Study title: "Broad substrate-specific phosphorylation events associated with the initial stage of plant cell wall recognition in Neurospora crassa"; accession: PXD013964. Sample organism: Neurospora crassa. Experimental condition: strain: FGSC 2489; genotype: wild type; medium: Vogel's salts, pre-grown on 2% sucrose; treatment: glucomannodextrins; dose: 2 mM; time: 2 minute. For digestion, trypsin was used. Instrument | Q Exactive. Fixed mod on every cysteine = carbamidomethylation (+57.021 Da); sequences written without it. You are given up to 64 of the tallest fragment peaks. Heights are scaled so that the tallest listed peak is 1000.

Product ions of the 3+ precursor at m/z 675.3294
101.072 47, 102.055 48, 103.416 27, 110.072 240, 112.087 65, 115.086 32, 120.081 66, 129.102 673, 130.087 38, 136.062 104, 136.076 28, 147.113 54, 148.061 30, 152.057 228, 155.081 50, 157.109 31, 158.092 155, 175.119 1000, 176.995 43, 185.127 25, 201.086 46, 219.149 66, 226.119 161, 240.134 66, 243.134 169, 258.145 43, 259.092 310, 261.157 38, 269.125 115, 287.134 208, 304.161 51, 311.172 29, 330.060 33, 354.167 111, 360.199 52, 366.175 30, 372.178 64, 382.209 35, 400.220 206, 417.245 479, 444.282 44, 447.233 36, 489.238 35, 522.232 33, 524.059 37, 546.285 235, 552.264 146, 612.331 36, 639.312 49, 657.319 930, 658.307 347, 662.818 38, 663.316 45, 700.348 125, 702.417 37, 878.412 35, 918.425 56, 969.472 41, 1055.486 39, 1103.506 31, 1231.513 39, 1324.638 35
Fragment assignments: 147.113: y1, 261.157: y2, 489.238: y4, 918.425: y9, 1055.486: y10, 1324.638: y13, 662.818: y13^2+, 258.145: b2, 700.348: b6, 969.472: b9, 129.102: y1-H2O, 130.087: y1-NH3, 240.134: b2-H2O, 102.055: E immonium, 110.072: H immonium, 663.316: y13^2+ iso1
Proposed sequence: KEEALEPATHDATAANNNK
Conf.: 90%
Calculated mass: 2022.9607 Da; Share of listed intensity explained: 21%; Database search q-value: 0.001; Protein match: Mitochondrial intermembrane space import and assembly protein 40 (mia-40, Q7S3S2); Position in protein: 277-295; Order taken from the database: K1-E2, E3-E6, P7-T9, D11-A15